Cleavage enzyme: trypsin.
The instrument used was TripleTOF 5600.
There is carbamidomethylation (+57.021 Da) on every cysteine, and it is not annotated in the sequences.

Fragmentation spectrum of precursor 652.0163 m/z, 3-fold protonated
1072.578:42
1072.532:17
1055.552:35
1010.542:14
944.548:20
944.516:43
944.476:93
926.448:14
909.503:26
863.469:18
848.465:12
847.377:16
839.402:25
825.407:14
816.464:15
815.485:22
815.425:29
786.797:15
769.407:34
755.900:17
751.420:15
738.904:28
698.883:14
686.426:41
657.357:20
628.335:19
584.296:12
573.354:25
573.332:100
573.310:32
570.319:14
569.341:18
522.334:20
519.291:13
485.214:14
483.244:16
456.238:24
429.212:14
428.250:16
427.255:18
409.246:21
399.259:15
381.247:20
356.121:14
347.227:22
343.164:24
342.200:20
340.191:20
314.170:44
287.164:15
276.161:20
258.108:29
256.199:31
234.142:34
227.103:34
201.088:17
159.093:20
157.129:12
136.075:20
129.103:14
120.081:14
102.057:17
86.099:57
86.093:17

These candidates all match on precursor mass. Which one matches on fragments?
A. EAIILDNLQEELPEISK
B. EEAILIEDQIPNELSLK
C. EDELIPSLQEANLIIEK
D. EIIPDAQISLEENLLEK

Candidate A. Matched b and y fragment ions: 11 for A, 2 for B, 0 for C and 0 for D.

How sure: firm, 99%
Annotated peaks:
immonium L/I 86.10
y1-H2O 129.10
b2 201.09
y2 234.14
y5(2+) 287.16
b3 314.17
int. ILD 342.20
y3 347.23
a4 399.26
b4-H2O 409.25
b4 427.26
b5-H2O 522.33
y5 573.33
y13-NH3(2+) 755.90
b7 769.41
y8 944.48
b9 1010.54
y9 1072.53